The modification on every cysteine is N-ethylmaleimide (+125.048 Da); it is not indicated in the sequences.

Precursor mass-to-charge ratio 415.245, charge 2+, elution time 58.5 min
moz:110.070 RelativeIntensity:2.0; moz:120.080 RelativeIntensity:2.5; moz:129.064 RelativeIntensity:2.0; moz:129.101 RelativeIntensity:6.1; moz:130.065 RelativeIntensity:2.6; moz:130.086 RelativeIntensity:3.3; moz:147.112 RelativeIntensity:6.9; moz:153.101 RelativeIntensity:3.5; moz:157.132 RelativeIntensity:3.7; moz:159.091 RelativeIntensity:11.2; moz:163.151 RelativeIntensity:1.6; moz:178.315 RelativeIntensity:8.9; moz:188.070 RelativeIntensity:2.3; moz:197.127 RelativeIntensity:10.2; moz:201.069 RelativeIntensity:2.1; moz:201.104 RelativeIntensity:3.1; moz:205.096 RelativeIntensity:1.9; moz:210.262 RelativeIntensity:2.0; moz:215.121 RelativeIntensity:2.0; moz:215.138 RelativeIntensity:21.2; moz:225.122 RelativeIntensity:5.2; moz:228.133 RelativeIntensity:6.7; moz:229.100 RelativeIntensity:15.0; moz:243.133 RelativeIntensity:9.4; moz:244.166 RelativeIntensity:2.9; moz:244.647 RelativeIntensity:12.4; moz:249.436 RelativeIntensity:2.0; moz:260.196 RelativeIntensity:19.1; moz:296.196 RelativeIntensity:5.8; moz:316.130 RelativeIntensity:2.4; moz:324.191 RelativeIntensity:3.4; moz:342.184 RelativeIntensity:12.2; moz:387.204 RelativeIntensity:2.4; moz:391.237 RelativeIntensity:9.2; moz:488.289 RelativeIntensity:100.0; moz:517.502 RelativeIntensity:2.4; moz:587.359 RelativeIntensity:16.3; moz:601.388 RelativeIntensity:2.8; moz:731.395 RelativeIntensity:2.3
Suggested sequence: ELVPMLK
Conf.: confident, 99%
Modifications: none
Theoretical neutral mass: 828.4779 Da
Matched intensity: 76%
Order not shown by the fragments: E1-L2
Peak labels: y1 +K 147.112, y2 +L 260.196, y3 +M 391.237, y4 +P 488.289, y4++ 244.647, y5 +V 587.359, b2 +EL 243.133, y1-H2O 129.101, y1-NH3 130.086, b2-H2O 225.122, b3-H2O 324.191, a2 215.138, int VP 197.127, int PM-CO 201.104, int PM 229.100, int PML 342.184

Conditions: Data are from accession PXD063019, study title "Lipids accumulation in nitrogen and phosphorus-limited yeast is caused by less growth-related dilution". Organisms in this study: Yarrowia lipolytica and Rhodotorula toruloides. Conditions of this sample: strain: IFO0880; material: cells; method: label-free data-dependent acquisition, Orbitrap Fusion Lumos. Digestion was done with trypsin. Fragmentation type: HCD.